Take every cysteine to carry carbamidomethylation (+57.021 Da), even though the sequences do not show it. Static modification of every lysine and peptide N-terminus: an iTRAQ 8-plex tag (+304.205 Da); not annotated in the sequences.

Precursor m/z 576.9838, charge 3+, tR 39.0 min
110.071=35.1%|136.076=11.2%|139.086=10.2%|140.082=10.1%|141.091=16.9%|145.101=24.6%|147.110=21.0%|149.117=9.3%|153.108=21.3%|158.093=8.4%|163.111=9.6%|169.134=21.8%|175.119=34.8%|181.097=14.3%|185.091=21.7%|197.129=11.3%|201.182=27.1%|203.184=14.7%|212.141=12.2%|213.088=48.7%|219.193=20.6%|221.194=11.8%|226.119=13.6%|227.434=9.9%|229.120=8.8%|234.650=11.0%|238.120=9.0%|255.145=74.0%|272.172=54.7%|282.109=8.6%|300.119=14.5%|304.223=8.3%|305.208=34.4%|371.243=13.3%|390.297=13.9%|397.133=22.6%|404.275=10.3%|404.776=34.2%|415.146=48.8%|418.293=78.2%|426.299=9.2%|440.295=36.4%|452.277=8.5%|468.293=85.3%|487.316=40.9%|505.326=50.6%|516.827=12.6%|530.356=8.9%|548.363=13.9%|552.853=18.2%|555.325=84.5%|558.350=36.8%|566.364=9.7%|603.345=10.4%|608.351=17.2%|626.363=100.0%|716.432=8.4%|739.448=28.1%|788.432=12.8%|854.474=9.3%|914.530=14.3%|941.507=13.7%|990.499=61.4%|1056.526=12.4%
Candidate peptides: {"ISAPDSDLASPVPR": "almost certain"}
Elemental formula: C68[13C]7H125N20[15N]O25 | Theoretical neutral mass: 1727.9361 Da | Matched intensity: 65% | Bonds covered: 12 of 13 | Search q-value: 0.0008 | Observed mass: 1727.930 Da | Residues the ladder does not order: A3-P4
Marked peaks:
158.09 → y1-NH3
169.13 → internal-PV-CO
175.12 → y1
185.09 → internal-SP
197.13 → internal-PV
213.09 → internal-PD
229.12 → internal-DL
234.65 → y4 2+
255.15 → y2-NH3
272.17 → y2
282.11 → internal-PDS-H2O
300.12 → internal-PDS
371.24 → y3
390.30 → a1
415.15 → internal-PDSD
418.29 → b1
468.29 → y4
487.32 → b2-H2O
505.33 → b2
548.36 → a3
555.33 → y5
558.35 → b3-H2O
608.35 → y6-H2O
626.36 → y6
739.45 → y7
854.47 → y8
941.51 → y9
990.50 → b7
1056.53 → y10

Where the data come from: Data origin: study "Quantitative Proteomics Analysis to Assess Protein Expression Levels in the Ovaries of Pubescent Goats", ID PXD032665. Sample organism: Capra hircus. Sample details: strain: Anhui white goat; material: ovary; itraq mix: prepubertal and pubertal ovaries. For digestion, trypsin was used. Acquisition was done on Q Exactive HF.